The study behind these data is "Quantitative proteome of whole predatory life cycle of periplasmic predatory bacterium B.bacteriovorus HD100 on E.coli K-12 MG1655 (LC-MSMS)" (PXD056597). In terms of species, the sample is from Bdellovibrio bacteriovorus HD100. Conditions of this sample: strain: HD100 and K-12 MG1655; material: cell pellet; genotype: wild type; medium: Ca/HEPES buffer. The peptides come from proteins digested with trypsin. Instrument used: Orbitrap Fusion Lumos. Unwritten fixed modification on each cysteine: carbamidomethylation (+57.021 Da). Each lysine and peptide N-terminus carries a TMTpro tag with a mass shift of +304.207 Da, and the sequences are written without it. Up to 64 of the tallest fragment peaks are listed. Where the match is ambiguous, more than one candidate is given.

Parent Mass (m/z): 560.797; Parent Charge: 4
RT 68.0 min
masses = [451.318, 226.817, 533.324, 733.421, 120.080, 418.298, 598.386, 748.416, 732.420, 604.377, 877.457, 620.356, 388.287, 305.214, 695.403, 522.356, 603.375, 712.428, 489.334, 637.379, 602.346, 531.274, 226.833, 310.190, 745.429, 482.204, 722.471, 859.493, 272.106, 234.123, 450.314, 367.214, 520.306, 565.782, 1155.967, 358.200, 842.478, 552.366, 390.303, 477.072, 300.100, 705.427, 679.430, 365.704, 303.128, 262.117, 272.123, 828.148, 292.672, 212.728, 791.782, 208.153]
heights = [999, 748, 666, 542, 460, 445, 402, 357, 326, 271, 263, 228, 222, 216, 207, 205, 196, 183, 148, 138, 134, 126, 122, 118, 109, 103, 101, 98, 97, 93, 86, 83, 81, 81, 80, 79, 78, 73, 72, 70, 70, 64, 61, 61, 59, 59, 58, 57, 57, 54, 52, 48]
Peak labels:
451.318  y(1)
598.386  y(2)
712.428  y(3)
859.493  y(4)
418.298  b(1)
533.324  b(2)
620.356  b(3)
748.416  b(4)
877.457  b(5)
695.403  y(3)-NH3
842.478  y(4)-NH3
602.346  b(3)-H2O
390.303  a(1)
234.123  int. NF-CO
262.117  int. NF
303.128  int. STN
120.080  immonium F
305.214  tag ion
Peptide matches:
1. LDSQETTSTNFNFK (prob. 0.99)
Chemical formula: C86[13C]14H156N20[15N]4O33
Monoisotopic mass: 2239.1618 Da
Bond coverage: 9 of 13
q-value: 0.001
Source protein: Flagellar hook protein FlgE (flgE, Q6MHY9)
Protein's organism: Bdellovibrio bacteriovorus
Neutral mass: 2239.159 Da
Residues the ladder does not order: T6-N10